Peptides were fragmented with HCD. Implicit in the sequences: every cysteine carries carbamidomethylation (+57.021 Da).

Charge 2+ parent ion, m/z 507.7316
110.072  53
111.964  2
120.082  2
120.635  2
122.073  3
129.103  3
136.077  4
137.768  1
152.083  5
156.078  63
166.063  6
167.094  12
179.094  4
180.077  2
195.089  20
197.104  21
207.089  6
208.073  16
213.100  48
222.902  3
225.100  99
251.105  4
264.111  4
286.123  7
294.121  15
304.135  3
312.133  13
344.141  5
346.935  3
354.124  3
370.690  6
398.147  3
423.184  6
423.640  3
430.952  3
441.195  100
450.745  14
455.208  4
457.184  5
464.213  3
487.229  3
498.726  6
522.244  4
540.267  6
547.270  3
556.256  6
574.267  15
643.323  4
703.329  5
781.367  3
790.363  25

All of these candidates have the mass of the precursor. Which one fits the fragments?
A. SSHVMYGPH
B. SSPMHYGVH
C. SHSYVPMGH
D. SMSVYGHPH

The answer is C.

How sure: 0.99
Interpreted peaks:
441.195 → y4
225.100 → b2
156.078 → y1
110.072 → imm. H
213.100 → y2
790.363 → y7
197.104 → a2
195.089 → y2-H2O
294.121 → b3-H2O
574.267 → b5
312.133 → b3
286.123 → internal PMG
207.089 → b2-H2O
498.726 → precursor-H2O 2+
423.184 → y4-H2O
540.267 → y5
556.256 → b5-H2O
457.184 → b4-H2O
344.141 → y3
703.329 → y6
251.105 → internal SY
455.208 → y8-H2O 2+
136.077 → imm. Y
464.213 → y8 2+